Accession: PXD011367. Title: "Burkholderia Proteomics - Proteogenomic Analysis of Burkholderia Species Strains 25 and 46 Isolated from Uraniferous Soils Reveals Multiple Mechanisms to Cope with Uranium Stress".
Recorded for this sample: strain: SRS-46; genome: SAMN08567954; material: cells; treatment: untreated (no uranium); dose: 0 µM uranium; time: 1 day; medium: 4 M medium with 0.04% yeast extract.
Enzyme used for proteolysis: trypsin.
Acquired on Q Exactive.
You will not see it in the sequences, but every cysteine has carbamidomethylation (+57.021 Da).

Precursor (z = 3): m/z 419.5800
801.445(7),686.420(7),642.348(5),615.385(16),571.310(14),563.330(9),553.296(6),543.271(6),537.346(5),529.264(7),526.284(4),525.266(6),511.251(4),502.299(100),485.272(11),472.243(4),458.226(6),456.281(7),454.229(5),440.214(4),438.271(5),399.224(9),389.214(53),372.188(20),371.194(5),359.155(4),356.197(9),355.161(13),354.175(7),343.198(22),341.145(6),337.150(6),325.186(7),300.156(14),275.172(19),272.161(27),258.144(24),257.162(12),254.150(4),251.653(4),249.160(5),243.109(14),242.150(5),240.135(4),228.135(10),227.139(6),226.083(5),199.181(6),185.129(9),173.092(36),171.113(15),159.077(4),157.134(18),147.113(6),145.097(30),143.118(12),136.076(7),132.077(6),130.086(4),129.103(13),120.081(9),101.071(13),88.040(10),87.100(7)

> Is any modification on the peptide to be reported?
No reportable modification.

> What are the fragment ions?
147.113: y1
275.172: y2
389.214: y3
502.299: y4
251.653: y4²⁺
615.385: y5
686.420: y6
801.445: y7
173.092: b2
272.161: b3
343.198: b4
456.281: b5
571.310: b6
642.348: b7
129.103: y1-H2O
130.086: y1-NH3
257.162: y2-H2O
258.144: y2-NH3
372.188: y3-NH3
485.272: y4-NH3
254.150: b3-H2O
325.186: b4-H2O
438.271: b5-H2O
553.296: b6-H2O
145.097: a2
143.118: int. AV-CO
157.134: int. AL-CO
171.113: int. AV
185.129: int. AL
228.135: int. IN
242.150: int. AVA
243.109: int. NQ
300.156: int. ALD
371.194: int. ALDA
399.224: int. VALD
88.040: Imm-D
101.071: Imm-Q

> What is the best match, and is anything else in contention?
TAVALDAIINQK, probability 0.99

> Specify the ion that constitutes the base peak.
m/z: 502.299 | Ion: y4 | Description: the last 4 residues (INQK), charge 1+

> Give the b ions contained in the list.
b2, b3, b4, b5, b6 and b7.